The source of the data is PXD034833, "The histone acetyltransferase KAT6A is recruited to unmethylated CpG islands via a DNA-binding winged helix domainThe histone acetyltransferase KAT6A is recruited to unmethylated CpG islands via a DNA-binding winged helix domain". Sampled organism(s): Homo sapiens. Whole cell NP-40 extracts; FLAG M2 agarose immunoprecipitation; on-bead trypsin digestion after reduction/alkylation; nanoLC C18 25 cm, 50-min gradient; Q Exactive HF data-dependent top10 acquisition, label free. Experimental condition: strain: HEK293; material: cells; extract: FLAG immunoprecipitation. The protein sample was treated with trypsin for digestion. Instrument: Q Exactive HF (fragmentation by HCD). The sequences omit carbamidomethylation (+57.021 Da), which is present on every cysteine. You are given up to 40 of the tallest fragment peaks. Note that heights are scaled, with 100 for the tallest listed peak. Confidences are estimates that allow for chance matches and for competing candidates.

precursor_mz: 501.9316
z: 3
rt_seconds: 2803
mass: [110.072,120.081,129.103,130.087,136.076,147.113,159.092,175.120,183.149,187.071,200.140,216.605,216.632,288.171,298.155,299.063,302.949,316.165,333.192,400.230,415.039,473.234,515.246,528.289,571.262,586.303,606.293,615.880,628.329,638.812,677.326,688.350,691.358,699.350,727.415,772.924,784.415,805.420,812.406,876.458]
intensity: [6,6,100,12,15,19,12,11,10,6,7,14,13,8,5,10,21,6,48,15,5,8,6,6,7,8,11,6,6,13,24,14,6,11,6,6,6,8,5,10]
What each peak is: y1 (147.11) | y2 (333.19) | y5 (606.29) | y6 (677.33) | y7 (805.42) | y8 (876.46) | y12(2+) (638.81) | y13(2+) (688.35) | b5 (515.25) | b6 (628.33) | b12(2+) (586.30) | y1-H2O (129.10) | y1-NH3 (130.09) | y2-NH3 (316.17) | immonium W (159.09)
Interpretation: KVGDDIAKATGDWK - secure, 99%
Modifications: none | Calculated mass: 1502.7729 Da | Precursor mass error: +0.0 ppm | Backbone bonds with an ion: 9 of 13 | Protein match: Large ribosomal subunit protein uL11 (RPL12, P30050) | Position in protein: 41-54 | Precursor neutral mass: 1502.773 Da | Order not shown by the fragments: G3-D5, T10-D12